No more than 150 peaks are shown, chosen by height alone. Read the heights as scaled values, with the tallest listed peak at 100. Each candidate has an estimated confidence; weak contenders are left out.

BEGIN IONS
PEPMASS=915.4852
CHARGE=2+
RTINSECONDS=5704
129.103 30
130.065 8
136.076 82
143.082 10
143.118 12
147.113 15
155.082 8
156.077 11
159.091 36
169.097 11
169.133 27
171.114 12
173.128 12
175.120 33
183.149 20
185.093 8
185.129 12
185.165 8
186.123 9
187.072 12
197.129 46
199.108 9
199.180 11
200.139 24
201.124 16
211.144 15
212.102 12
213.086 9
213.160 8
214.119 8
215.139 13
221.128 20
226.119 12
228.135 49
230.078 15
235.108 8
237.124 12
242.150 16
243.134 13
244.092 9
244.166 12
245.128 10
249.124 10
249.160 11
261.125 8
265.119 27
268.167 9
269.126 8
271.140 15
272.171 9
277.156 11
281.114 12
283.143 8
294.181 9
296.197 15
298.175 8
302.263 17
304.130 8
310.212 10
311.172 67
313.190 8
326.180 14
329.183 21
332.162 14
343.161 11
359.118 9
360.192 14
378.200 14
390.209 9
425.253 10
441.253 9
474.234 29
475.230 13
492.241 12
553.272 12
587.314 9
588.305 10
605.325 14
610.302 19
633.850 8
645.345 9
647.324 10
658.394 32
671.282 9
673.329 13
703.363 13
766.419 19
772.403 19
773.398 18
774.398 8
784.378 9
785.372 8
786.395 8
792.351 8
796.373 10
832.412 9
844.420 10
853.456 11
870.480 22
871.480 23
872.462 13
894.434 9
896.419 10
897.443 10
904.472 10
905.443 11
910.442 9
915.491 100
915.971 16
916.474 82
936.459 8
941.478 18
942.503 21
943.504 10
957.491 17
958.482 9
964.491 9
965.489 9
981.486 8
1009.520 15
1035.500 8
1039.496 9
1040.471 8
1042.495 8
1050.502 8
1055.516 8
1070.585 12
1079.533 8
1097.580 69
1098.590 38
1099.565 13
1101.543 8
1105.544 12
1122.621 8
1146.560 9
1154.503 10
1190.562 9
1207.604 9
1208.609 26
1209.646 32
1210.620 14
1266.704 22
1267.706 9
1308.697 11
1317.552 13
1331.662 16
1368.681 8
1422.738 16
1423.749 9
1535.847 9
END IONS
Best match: NLTYLQPFSPMLVVAH
Confidence in the match: 99%
Molecular formula: C86H132N20O22S
Calculated mass: 1828.9546 Da
Species: Ectocarpus siliculosus
Fragment ions: 156.077 [y1+], 326.180 [y3+], 425.253 [y4+], 766.419 [y7+], 853.456 [y8+], 1097.580 [y10+], 228.135 [b2+], 329.183 [b3+], 492.241 [b4+], 605.325 [b5+], 1207.604 [y11-H2O+], 1208.609 [y11-NH3+], 311.172 [b3-H2O+], 474.234 [b4-H2O+], 587.314 [b5-H2O+], 588.305 [b5-NH3+], 200.139 [a2+], 332.162 [internal-PFS], 360.192 [internal-LTY-H2O], 378.200 [internal-LTY], 441.253 [internal-PMLV], 136.076 [imm. Y], 1098.590 [y10+ isotope]

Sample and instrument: The analysed material came from Ectocarpus siliculosus. Conditions of this sample: strain: Ec32; material: histones from isolated nuclei; extract: acid-extracted histones, SDS-PAGE gel band, protease digest. Peptides were generated by digestion with trypsin. The peptide ions were fragmented by HCD; the mass spectrometer was Q Exactive HF-X.